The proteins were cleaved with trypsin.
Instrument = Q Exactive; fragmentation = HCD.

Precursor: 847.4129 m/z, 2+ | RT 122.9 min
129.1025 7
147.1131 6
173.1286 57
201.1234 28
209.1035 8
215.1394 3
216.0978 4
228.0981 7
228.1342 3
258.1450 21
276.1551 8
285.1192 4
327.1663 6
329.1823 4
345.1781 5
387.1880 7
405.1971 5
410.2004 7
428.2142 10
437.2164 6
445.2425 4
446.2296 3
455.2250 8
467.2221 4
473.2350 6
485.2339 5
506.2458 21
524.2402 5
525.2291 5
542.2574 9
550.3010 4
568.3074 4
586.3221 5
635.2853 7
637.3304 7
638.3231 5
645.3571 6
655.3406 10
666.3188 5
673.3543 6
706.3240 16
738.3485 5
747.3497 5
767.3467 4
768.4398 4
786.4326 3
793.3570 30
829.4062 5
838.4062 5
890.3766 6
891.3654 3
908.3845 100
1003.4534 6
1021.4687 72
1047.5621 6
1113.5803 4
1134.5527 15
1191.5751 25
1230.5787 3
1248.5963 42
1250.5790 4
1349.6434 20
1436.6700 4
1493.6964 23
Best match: SIGSTGGLLN(deam)SAETEEK [confident]
PTMs: deamidation on N10
Molecular formula: C69H116N18O31
Mass error: +3.5 ppm
Explained intensity: 84%
Backbone bonds with an ion: 15 of 16
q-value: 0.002
Neutral mass: 1692.811 Da
Fragment ions: 129.1025 = y1-H2O; 147.1131 = y1; 173.1286 = a2; 201.1234 = b2; 216.0978 = int. TGG; 228.1342 = int. GGL; 258.1450 = b3; 276.1551 = y2; 327.1663 = b4-H2O; 329.1823 = int. TGGL; 345.1781 = b4; 387.1880 = y3-H2O; 405.1971 = y3; 428.2142 = b5-H2O; 446.2296 = b5; 485.2339 = b6-H2O; 506.2458 = y4; 542.2574 = b7-H2O; 635.2853 = y5; 645.3571 = a8; 655.3406 = b8-H2O; 666.3188 = y13-H2O++; 673.3543 = b8; 706.3240 = y6; 738.3485 = y15-H2O++; 747.3497 = y15++; 786.4326 = b9; 793.3570 = y7; 838.4062 = parent-H2O++; 890.3766 = y8-H2O; 891.3654 = y8-NH3; 908.3845 = y8; 1003.4534 = y9-H2O; 1021.4687 = y9; 1134.5527 = y10; 1191.5751 = y11; 1230.5787 = y12-H2O; 1248.5963 = y12; 1349.6434 = y13; 1436.6700 = y14; 1493.6964 = y15